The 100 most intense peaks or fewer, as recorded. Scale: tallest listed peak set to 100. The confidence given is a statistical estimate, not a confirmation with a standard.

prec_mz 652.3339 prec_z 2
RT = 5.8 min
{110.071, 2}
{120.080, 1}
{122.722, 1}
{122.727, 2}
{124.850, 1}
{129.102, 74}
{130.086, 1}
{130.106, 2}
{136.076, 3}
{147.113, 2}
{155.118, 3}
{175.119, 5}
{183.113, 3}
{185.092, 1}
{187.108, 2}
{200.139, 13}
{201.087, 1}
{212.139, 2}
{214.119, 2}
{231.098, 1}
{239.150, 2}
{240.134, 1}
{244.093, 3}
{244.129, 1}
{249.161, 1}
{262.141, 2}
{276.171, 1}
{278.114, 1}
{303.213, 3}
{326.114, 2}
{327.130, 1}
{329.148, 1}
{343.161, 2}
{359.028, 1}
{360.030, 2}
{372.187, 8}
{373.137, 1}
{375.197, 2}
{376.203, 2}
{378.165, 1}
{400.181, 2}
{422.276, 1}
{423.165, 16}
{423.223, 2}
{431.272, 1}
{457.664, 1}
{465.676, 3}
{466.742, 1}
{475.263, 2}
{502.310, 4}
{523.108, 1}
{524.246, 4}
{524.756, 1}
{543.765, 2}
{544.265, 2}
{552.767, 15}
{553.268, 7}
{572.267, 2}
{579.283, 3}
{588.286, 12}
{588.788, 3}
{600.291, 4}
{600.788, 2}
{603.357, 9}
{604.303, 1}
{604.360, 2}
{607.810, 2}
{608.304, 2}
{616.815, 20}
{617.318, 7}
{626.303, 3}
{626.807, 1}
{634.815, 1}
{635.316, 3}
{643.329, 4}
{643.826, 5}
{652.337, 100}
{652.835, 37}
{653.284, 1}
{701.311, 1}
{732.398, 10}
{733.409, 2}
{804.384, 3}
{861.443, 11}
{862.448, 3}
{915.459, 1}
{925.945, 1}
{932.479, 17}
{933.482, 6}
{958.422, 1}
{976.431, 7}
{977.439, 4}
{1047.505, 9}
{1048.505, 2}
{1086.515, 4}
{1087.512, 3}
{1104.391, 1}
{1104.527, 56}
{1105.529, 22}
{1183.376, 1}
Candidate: AKGDAEETAQRK
Chance of being right: 0.99
Modified residues: none
Elemental formula: C52H90N18O21
Precursor error: +0.3 ppm
Intensity explained: 79%
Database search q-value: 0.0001
Protein: Protein 4.1 (EPB41L2, A0A3Q1LWK1)
Position in protein: 125-136
Residues the ladder does not order: none
Peak annotations:
  129.102 y1-H2O
  130.086 y1-NH3
  130.106 y1-H2O iso1
  147.113 y1
  183.113 b2-NH3
  200.139 b2
  201.087 int AE
  231.098 int ET
  239.150 b3-H2O
  240.134 b3-NH3
  244.093 int GDA
  303.213 y2
  372.187 b4
  373.137 int GDAE
  431.272 y3
  466.742 y8^2
  502.310 y4
  543.765 y10-H2O^2
  544.265 y10-H2O^2 iso1
  552.767 y10^2
  553.268 y10^2 iso1
  572.267 b6
  579.283 b11^2
  603.357 y5
  604.360 y5 iso1
  607.810 y11-H2O^2
  608.304 y11-NH3^2
  616.815 y11^2
  617.318 y11^2 iso1
  643.329 prec-H2O^2
  643.826 prec-NH3^2
  652.337 prec^2
  652.835 prec^2 iso1
  701.311 b7
  732.398 y6
  861.443 y7
  862.448 y7 iso1
  915.459 y8-NH3
  932.479 y8
  933.482 y8 iso1
  1047.505 y9
  1048.505 y9 iso1
  1086.515 y10-H2O
  1087.512 y10-H2O iso1
  1104.527 y10
  1105.529 y10 iso1

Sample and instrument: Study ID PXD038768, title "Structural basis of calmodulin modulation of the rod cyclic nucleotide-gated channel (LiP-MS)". The sample was sourced from Bos taurus. Conditions of this sample: material: rod outer segment membranes. Digestion: trypsin. Tandem mass spectra were obtained on Orbitrap Exploris 480 by means of HCD fragmentation.